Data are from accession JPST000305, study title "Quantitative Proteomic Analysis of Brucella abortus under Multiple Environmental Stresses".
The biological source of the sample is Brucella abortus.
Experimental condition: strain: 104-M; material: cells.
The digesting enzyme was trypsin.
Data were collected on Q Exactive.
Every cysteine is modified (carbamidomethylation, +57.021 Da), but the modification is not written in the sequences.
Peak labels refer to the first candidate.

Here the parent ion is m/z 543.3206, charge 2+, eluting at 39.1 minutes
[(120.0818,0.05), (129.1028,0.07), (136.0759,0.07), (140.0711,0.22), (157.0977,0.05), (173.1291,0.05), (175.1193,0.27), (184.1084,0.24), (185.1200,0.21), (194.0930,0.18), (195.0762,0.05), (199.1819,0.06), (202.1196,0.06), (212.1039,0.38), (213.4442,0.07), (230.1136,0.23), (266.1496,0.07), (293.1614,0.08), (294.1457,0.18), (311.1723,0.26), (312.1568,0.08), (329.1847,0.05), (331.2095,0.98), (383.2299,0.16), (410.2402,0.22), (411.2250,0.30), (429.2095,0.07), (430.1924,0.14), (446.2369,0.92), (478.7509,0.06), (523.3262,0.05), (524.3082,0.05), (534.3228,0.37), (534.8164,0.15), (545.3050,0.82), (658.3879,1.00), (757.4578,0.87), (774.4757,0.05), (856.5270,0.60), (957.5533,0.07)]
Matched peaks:
internal-GV-CO 129.1028
internal-GV 157.0977
y1 175.1193
a2 202.1196
b2-H2O 212.1039
b2 230.1136
b3-H2O 311.1723
b3-NH3 312.1568
b3 329.1847
y3 331.2095
b4-H2O 410.2402
b4-NH3 411.2250
y4-NH3 429.2095
y4 446.2369
b5-H2O 523.3262
b5-NH3 524.3082
y5 545.3050
y6 658.3879
y7 757.4578
y8 856.5270
Peptide call: QTVVLVN(+0.98)GVR (99%)
Mods: deamidation on N7
Calculated mass: 1084.6241 Da
Error: +2.4 ppm
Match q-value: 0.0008
Protein match: Heme transporter BhuA (BruAb1_1345, Q57CF7)
Protein's organism: Brucella abortus
Observed mass: 1084.627 Da